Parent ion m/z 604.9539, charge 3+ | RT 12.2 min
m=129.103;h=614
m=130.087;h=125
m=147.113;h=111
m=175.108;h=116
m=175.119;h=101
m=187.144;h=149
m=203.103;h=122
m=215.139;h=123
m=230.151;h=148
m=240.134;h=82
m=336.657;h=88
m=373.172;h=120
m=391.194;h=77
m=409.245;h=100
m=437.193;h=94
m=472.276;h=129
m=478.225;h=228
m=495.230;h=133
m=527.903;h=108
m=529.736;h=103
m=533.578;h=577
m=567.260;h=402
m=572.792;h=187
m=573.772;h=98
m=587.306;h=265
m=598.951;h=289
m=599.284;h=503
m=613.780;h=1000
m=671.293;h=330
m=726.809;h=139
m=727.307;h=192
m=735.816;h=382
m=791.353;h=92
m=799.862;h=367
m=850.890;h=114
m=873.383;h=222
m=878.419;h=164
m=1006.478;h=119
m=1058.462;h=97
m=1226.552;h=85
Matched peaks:
175.119 → y1 +R
391.194 → y3 +SE
478.225 → y4 +S
336.657 → y6++ +GH
873.383 → y8 +SN
437.193 → y8++
1058.462 → y10 +GQ
529.736 → y10++
1226.552 → y12 +PA
613.780 → y12++
671.293 → y13++ +D
735.816 → y14++ +E
799.862 → y15++ +K
533.578 → y15+++
567.260 → y16+++ +T
215.139 → b2 +LT
472.276 → b4 +KE
587.306 → b5 +D
726.809 → y14-H2O++
727.307 → y14-NH3++
791.353 → y15-NH3++
187.144 → a2
598.951 → precursor-H2O+++
599.284 → precursor-NH3+++
230.151 → internal TK
373.172 → internal KED
Hits:
* LTKEDPAGQSNGHSSER (very high)
Mods: none; Share of listed intensity explained: 74%; Backbone bonds with an ion: 11 of 16; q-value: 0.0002; Neutral mass: 1811.840 Da; Order taken from the database: P6-A7, G8-Q9, S10-N11, G12-H13, S15-E16

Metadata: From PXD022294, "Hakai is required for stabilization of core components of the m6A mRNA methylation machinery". The sample was taken from Drosophila melanogaster. The sample: strain: S2R+; material: cells; silac mix: Hakai knockdown (heavy) vs lacZ control knockdown (light), forward. Digestion of the proteins employed trypsin. Run on Q Exactive Plus, fragmented with HCD.